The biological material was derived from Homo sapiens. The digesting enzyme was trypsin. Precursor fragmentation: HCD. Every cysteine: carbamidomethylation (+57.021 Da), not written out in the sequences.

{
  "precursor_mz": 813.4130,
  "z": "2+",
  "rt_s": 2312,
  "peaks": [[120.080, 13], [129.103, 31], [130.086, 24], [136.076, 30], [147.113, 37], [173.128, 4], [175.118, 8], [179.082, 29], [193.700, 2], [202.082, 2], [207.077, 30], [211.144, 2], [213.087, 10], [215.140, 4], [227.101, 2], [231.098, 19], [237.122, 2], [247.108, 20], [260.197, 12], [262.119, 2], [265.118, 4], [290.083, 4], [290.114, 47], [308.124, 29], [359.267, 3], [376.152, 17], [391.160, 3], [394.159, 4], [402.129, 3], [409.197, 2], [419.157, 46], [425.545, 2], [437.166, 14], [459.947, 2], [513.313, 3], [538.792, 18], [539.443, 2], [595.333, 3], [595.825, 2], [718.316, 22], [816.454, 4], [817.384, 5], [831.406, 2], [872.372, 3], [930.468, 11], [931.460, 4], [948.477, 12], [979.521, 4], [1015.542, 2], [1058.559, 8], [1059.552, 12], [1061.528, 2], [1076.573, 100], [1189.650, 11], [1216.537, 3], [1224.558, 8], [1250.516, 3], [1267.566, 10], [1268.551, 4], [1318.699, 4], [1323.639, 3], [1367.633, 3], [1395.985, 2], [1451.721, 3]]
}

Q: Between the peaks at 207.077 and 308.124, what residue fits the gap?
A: The residue mass of threonine (T) is 101.048, which matches the gap of 101.047.

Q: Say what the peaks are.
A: 129.10 -> y1-H2O | 130.09 -> y1-NH3 | 136.08 -> imm. Y | 147.11 -> y1 | 179.08 -> a1 | 207.08 -> b1 | 211.14 -> int. LP | 213.09 -> int. TE-H2O | 231.10 -> int. TE | 260.20 -> y2 | 290.11 -> b2-H2O | 308.12 -> b2 | 359.27 -> y3 | 419.16 -> b3-H2O | 437.17 -> b3 | 538.79 -> y9++ | 595.33 -> y10++ | 718.32 -> int. PYGRED | 816.45 -> y7 | 979.52 -> y8 | 1058.56 -> y9-H2O | 1059.55 -> y9-NH3 | 1076.57 -> y9 | 1189.65 -> y10 | 1267.57 -> b10 | 1318.70 -> y11

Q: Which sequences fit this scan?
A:
  [Carbamyl]-YTELPYGREDVLK, very high, 99%

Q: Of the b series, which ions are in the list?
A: b1, b2, b3 and b10.